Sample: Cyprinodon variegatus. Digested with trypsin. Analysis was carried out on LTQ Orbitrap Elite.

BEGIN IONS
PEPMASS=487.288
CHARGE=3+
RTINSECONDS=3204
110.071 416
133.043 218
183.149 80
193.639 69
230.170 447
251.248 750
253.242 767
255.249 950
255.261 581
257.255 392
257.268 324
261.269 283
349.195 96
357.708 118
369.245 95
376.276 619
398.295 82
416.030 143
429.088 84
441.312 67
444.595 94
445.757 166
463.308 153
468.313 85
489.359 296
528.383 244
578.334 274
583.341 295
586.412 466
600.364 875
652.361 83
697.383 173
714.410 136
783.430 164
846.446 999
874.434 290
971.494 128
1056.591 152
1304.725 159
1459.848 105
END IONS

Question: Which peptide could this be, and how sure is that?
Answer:
  (tmt)-RVDNC(cam)PIK(tmt) (confidence 0.99)

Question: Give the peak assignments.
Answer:
Imm-C(cam): 133.04
b1 2+: 193.64
whole tag: 230.17
b4-NH3 2+: 349.20
b4 2+: 357.71
y1: 376.28
b2-NH3: 468.31
y2: 489.36
b3-NH3: 583.34
y3: 586.41
b3: 600.36
b4-NH3: 697.38
b4: 714.41
a5: 846.45
b5: 874.43
b6: 971.49
precursor: 1459.85